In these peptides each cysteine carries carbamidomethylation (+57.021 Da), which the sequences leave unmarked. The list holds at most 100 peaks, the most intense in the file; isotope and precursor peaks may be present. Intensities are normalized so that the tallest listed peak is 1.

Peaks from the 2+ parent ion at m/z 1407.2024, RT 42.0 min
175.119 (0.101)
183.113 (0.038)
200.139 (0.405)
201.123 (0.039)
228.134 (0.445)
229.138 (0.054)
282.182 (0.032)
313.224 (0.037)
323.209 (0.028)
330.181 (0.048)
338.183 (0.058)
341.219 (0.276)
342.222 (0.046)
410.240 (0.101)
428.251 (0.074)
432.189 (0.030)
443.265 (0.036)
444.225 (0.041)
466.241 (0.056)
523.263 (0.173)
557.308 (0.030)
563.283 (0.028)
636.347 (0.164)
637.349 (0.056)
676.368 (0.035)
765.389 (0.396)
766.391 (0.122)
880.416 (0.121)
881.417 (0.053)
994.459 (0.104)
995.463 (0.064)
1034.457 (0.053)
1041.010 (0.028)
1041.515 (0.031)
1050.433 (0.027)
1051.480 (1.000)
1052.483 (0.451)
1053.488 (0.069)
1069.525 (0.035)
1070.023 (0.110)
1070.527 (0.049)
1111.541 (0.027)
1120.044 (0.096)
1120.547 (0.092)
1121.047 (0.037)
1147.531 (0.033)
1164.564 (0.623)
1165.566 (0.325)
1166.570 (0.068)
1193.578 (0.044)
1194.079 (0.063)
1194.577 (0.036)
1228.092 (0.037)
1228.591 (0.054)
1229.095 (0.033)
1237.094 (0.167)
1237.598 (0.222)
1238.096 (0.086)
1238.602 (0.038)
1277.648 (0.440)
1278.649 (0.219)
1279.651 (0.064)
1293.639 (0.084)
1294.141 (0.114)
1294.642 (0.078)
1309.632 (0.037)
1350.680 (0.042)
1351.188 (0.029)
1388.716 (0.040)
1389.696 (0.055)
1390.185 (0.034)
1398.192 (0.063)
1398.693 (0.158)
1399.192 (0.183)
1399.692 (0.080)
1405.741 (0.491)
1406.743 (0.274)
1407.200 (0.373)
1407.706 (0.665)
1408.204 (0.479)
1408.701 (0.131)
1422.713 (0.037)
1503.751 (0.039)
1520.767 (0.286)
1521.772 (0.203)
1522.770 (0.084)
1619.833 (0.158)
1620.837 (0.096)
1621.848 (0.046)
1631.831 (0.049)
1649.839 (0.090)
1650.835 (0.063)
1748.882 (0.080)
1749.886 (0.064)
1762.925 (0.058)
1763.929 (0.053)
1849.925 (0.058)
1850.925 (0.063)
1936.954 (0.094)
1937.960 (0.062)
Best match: NLISFTGGSSTEVDKLIGNDELGQYR
Conf.: 99%
Close rivals: nothing close
PTMs: none; Calculated monoisotopic mass: 2812.3879 Da; Mass error: +0.8 ppm; Matched intensity: 88%; Bond coverage: 22 of 25; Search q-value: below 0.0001
Fragment matches: 1051.480 y9 | 1407.706 precursor 2+ isotope | 1164.564 y10 | 1408.204 precursor 2+ 2nd isotope | 1052.483 y9 isotope | 228.134 b2 | 1277.648 y11 | 200.139 a2 | 765.389 y6 | 1407.200 precursor 2+ | 1165.566 y10 isotope | 1520.767 y13 | 341.219 b3 | 1237.598 y23 2+ isotope | 1278.649 y11 isotope | 1521.772 y13 isotope | 1399.192 precursor-NH3 2+ isotope | 523.263 y4 | 1237.094 y23 2+ | 636.347 y5 | 1619.833 y14 | 1398.693 precursor-NH3 2+ | 1408.701 precursor 2+ 3rd isotope | 766.391 y6 isotope | 880.416 y7 | 994.459 y8 | 175.119 y1 | 410.240 b4-H2O | 1620.837 y14 isotope | 1120.044 y21 2+ | 1936.954 y17 | 1120.547 y21 2+ isotope | 1649.839 b16 | 1238.096 y23 2+ 2nd isotope | 1293.639 b13 | 1522.770 y13 2nd isotope | 1399.692 precursor-NH3 2+ 2nd isotope | 1748.882 y15 | 1294.642 b13 isotope | 428.251 b4 | 1053.488 y9 2nd isotope | 1166.570 y10 2nd isotope | 995.463 y8 isotope | 1749.886 y15 isotope | 1279.651 y11 2nd isotope | 1398.192 precursor-H2O 2+ | 1650.835 b16 isotope | 1850.925 y16 isotope | 1194.079 y22 2+ isotope | 1937.960 y17 isotope | 338.183 y2 | 1849.925 y16 | 1762.925 b17 | 466.241 y3 | 637.349 y5 isotope | 1228.591 y23-H2O 2+ isotope | 229.138 b2 isotope | 1034.457 y9-NH3 | 1763.929 b17 isotope | 881.417 y7 isotope | 1631.831 b16-H2O | 342.222 b3 isotope | 1621.848 a16 | 1193.578 y22 2+ | 1388.716 y12-NH3 | 201.123 int. IS | 1503.751 y13-NH3 | 183.113 int. IS-H2O | 1238.602 y23 2+ 3rd isotope | 313.224 a3 | 1121.047 y21 2+ 2nd isotope | 1228.092 y23-H2O 2+ | 1194.577 y22 2+ 2nd isotope | 676.368 b6 | 1069.525 y20 2+ | 1147.531 y10-NH3 | 1229.095 y23-H2O 2+ 2nd isotope | 1041.515 y19 2+ isotope | 557.308 b5-H2O | 1041.010 y19 2+ | 323.209 b3-H2O | 1111.541 y21-NH3 2+

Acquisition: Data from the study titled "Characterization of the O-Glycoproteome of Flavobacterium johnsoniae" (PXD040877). The sample under study is from Flavobacterium johnsoniae UW101. Experimental condition: strain: UW101; extract: SDS-PAGE gel bands, trypsin digest. Enzyme used for proteolysis: trypsin. Source instrument: Orbitrap Fusion Lumos.